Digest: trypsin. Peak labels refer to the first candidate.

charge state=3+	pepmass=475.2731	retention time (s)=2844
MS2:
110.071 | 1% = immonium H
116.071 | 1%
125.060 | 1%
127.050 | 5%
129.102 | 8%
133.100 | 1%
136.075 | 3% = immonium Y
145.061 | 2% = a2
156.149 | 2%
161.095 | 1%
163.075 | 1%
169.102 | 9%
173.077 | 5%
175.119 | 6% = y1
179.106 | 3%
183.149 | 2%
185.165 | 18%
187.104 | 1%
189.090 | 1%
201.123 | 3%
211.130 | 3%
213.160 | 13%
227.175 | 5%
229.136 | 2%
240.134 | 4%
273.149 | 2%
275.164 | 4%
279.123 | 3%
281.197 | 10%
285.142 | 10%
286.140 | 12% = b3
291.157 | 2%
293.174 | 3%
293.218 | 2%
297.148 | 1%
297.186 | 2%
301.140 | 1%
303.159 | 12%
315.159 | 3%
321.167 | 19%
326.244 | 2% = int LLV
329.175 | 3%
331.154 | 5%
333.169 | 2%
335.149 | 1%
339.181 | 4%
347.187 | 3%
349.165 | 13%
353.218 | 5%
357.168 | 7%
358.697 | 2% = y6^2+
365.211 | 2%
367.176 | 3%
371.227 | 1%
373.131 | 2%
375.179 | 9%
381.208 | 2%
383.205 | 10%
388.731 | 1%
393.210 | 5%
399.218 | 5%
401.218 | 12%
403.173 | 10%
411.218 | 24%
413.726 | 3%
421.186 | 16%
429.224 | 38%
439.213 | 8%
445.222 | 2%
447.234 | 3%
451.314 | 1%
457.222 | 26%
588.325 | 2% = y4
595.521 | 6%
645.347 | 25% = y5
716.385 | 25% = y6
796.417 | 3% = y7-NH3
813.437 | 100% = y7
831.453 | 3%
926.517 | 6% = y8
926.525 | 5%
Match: GDLLVLPAGIYHR [0.99]
PTMs: none
Chemical formula: C66H106N18O17
Error: -0.6 ppm
Explained intensity: 32%
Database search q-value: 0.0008